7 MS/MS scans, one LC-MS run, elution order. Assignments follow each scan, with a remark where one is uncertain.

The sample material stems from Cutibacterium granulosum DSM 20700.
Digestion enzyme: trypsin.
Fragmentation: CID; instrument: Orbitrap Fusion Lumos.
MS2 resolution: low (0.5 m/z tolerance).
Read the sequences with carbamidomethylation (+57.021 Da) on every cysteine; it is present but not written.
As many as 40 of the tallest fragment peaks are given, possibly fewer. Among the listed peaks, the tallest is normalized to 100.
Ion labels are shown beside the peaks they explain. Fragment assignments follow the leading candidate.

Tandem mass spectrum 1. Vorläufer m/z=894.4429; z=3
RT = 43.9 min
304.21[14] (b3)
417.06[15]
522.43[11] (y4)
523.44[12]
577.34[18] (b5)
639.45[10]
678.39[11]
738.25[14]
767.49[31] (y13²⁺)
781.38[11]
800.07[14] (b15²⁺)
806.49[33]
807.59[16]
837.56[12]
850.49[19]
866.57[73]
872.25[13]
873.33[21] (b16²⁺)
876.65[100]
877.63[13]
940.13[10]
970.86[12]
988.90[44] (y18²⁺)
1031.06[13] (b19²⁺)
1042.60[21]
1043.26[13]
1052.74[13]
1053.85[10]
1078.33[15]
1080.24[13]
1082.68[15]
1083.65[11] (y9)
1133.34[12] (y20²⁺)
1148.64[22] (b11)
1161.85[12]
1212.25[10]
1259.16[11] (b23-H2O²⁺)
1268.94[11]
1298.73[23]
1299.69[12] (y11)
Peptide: GM(ox)VLCKPGSTTPHTDFEGQ(deam)VYVLK
Est. probability: 0.70
Alternatives: GM(ox)VLCKPGSTTPHTDFEGQVYVLK selected as M+1 (0.20)
A deamidated peptide is hard to tell from a heavier isotope of the unmodified one.
Neutral mass: 2680.307 Da

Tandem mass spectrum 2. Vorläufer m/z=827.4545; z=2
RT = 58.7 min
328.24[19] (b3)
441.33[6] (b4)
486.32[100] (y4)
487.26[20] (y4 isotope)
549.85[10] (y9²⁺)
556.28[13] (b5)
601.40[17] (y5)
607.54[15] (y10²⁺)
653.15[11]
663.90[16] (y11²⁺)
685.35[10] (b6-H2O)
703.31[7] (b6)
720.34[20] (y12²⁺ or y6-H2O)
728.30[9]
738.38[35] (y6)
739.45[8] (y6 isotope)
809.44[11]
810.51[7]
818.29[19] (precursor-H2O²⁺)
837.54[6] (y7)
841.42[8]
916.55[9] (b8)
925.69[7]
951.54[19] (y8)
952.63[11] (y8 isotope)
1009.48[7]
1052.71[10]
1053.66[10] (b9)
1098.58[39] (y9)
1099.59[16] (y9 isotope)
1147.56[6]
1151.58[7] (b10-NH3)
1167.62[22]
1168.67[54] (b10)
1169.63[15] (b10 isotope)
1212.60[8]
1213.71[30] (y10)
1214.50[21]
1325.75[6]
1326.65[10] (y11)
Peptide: TLILN(deam)FNVHDPITR
Est. probability: 0.99
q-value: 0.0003; Neutral mass: 1652.894 Da

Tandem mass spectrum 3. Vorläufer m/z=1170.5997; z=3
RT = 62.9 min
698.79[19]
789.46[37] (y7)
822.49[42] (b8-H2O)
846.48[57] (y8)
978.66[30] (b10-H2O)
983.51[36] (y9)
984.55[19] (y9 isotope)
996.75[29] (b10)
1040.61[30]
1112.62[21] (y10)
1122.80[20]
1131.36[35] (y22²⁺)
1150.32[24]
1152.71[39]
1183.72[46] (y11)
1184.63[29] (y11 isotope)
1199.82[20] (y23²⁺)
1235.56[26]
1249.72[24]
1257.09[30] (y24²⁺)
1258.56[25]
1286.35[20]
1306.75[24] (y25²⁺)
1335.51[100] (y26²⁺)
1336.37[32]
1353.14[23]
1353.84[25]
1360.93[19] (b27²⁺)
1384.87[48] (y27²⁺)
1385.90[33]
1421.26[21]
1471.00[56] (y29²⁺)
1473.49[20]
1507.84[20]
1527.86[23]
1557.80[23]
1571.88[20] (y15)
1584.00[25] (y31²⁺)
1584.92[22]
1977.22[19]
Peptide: TQLLLTAVGVDHPGFVAAM(ox)STTVAEHGGNWLGSR selected as M+1
Est. probability: 0.85
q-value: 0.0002; Neutral mass: 3508.777 Da (M+1 peak)

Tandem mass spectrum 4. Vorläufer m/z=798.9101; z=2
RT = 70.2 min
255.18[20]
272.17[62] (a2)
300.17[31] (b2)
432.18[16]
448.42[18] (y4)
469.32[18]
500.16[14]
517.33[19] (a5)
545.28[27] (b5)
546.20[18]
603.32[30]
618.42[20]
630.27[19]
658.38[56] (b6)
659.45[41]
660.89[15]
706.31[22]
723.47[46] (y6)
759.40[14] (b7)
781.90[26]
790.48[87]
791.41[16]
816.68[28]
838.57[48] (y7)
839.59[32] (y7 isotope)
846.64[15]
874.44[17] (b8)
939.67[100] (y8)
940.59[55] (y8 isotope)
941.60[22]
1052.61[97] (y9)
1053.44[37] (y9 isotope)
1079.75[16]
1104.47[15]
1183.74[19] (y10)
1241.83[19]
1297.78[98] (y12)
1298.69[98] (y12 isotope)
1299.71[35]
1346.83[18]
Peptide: WLGGMLTN(deam)FQTISK
Est. probability: 0.99
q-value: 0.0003; Neutral mass: 1595.806 Da

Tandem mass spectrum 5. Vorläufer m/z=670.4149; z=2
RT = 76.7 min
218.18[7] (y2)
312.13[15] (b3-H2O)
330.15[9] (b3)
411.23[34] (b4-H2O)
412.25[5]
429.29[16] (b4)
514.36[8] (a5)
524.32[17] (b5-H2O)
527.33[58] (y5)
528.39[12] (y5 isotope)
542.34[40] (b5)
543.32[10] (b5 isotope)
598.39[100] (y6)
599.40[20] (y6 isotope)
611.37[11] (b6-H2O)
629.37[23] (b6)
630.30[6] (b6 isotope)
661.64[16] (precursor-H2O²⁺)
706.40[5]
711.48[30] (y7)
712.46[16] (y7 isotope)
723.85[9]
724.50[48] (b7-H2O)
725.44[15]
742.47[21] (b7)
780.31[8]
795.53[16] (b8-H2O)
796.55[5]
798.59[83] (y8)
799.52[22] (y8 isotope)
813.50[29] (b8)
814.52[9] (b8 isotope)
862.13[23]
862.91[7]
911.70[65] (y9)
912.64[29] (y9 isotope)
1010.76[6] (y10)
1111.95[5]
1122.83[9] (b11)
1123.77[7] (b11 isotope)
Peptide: N(deam)LTVLSIAPLVAK
Est. probability: 0.98
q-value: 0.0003; Neutral mass: 1338.815 Da

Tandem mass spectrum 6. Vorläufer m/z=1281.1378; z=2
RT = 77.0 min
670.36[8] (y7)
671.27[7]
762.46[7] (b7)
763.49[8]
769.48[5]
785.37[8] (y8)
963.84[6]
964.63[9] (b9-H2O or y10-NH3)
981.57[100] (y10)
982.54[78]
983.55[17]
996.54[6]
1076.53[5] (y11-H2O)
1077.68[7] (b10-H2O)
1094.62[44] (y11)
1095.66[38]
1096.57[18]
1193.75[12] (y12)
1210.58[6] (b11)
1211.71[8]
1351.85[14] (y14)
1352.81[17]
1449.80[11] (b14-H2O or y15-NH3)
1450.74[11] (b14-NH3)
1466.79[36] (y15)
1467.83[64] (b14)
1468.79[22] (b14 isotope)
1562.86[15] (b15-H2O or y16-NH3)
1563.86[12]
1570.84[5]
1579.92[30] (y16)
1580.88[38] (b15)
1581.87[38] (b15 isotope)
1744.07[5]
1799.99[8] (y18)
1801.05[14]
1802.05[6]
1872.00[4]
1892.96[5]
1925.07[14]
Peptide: FLVSDEAGYIN(deam)GTVLPVDGGLVMGH
Est. probability: 0.90
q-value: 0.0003; Neutral mass: 2560.261 Da

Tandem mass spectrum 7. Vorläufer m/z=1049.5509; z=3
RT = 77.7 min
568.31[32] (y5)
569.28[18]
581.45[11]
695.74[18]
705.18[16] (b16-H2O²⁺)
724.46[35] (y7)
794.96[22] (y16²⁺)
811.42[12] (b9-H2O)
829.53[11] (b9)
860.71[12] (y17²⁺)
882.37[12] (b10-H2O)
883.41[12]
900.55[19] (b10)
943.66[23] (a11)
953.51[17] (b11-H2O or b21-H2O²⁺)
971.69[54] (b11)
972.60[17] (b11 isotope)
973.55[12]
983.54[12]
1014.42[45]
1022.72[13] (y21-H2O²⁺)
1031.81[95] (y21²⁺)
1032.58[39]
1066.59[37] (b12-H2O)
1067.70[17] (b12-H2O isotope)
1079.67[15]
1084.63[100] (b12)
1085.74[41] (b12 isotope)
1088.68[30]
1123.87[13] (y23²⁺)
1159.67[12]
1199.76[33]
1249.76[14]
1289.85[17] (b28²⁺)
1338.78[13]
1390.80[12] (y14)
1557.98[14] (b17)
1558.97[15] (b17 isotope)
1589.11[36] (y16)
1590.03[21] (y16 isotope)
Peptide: TAVAWGTAAAALPGSTMPTPAQADAIGVSLVHL selected as M+1
Est. probability: 0.80
Neutral mass: 3145.631 Da (M+1 peak)